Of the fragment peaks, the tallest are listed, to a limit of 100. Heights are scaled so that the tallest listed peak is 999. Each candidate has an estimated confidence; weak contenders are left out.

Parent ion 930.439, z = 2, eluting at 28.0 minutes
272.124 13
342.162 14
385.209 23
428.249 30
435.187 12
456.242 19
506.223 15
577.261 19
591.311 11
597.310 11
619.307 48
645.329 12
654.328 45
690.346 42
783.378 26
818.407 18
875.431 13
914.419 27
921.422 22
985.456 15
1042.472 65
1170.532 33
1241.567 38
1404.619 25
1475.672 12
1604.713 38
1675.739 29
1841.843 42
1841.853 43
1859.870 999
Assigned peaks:
597.310,y5
654.328,y6
783.378,y7
914.419,y8
985.456,y9
1042.472,y10
1170.532,y11
1241.567,y12
1404.619,y13
1475.672,y14
1604.713,y15
1675.739,y16
385.209,b4
456.242,b5
619.307,b6
690.346,b7
818.407,b8
875.431,b9
577.261,y11-NH3++
428.249,a5
591.311,a6
921.422,p-H2O++
1859.870,p
272.124,int AEA
435.187,int AEAY
Top candidate: ALAEAYAQGAMEGGHEVR
Probability correct: 99%
Next best: none close
Formula: C78H122N24O27S; Share of listed intensity explained: 93%; Bond coverage: 12 of 17; Taxon: Caulobacter vibrioides; Residues the ladder does not order: A1-L2, G14-R18

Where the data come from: This one is from Caulobacter vibrioides NA1000. The study examines how Caulobacter vibrioides delivers copper to its aa3-type and cbb3-type cytochrome c oxidases, including the roles of the FixI ATPase, the PccA chaperone, CtaG and the outer membrane receptor TccA. Label-free proteomics compared whole-cell proteomes of wild type and Cu-trafficking or oxidase mutants, and of cells grown aerobically or microaerobically in PYE medium. Experimental condition: strain: NA1000; material: whole cells. Proteins were subjected to digestion with trypsin. What were the spectra measured on? timsTOF Pro.